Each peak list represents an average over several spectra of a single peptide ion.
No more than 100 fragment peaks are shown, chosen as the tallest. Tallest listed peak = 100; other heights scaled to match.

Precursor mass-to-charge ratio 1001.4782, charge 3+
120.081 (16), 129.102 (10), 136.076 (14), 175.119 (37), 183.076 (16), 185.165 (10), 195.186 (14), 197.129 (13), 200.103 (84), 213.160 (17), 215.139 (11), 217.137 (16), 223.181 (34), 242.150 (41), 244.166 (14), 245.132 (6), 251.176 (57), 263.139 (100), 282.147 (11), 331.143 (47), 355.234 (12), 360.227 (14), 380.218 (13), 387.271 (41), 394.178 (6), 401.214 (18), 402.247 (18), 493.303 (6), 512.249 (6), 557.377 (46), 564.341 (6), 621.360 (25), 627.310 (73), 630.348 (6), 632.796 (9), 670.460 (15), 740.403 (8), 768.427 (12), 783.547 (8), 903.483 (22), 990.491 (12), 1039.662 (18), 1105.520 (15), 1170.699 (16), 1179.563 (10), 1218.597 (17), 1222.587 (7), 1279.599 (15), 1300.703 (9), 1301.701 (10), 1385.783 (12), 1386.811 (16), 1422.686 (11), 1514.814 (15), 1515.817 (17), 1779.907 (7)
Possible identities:
1. AQMINSYDN(deam)SVTYVDHFISSVIDQVR: 50%
2. AQMIN(deam)SYDNSVTYVDHFISSVIDQVR: 40%
From protein: Kdo(2)-lipid A phosphoethanolamine 7''-transferase (eptB, P37661)
Location: 428-453
Organism: Escherichia coli
Ions assigned (best match):
- y1, 175.119
- y3, 402.247
- y8, 903.483
- y11, 1300.703
- y20++, 1179.563
- b2, 200.103
- b3, 331.143
- b2-NH3, 183.076
- Imm-F, 120.081
- Imm-Y, 136.076
- y11 M+1, 1301.701

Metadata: The sample originates from Escherichia coli. Tandem mass spectra were obtained by HCD.